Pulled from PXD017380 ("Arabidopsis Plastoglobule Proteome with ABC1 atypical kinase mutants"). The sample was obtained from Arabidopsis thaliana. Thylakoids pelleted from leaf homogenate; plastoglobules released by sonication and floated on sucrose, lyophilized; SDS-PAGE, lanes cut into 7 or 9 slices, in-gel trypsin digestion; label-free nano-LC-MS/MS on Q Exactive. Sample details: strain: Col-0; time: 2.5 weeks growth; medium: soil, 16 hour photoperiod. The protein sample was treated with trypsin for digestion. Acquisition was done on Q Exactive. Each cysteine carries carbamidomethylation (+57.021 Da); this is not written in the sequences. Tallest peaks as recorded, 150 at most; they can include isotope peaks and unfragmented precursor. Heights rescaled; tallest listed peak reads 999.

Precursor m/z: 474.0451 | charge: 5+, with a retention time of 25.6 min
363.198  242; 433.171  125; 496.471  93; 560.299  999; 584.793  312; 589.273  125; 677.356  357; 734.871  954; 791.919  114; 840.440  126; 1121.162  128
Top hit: VVDAM[+15.9949]GVPIDGKGALSDHEQRR (strong)
Modified residues: oxidation on M5
Theoretical neutral mass: 2365.1808 Da
Precursor mass error: +3.5 ppm
Explained intensity: 84%
Order not shown by the fragments: V1-G6, P8-I9, G11-K12, G13-D17, H18-R22
Fragment matches:
363.198	y5++
560.299	y15+++
584.793	y10++
589.273	b6
677.356	y12++
734.871	y13++